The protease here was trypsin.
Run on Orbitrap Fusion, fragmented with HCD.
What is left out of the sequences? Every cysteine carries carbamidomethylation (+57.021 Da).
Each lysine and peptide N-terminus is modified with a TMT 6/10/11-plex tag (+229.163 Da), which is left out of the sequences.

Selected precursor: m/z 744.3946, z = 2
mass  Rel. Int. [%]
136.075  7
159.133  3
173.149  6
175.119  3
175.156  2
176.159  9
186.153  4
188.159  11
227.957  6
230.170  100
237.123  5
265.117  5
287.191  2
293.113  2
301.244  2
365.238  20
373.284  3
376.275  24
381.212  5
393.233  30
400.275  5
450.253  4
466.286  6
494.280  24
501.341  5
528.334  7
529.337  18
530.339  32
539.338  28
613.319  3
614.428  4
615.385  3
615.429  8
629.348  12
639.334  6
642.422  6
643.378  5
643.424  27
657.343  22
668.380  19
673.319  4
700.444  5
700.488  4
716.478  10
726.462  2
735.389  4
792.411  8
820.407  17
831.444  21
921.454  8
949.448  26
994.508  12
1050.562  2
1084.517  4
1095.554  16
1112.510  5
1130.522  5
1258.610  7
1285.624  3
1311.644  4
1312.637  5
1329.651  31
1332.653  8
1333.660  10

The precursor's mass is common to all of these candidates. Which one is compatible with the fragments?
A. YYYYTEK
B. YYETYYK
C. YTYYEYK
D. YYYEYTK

YTYYEYK, choice C. Per candidate, the matched b and y ions number 4 for A, 6 for B, 12 for C and 4 for D.

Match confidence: 99%
Assignments:
ion	m/z
intact tag	230.170
b(1)	393.233
y(2)	539.338
b(5)	949.448
b(2)	494.280
y(1)	376.275
b(3)	657.343
y(4)	831.444
a(1)	365.238
y(3)	668.380
b(4)	820.407
y(6)	1095.554
y(5)	994.508
a(3)	629.348
a(5)	921.454
a(4)	792.411
imm(Y)	136.075
a(2)	466.286
b(3)-18	639.334
b(6)	1112.510
int(TY-28)	237.123
int(TY)	265.117
a(6)	1084.517
p-18^2	735.389
int(YE)	293.113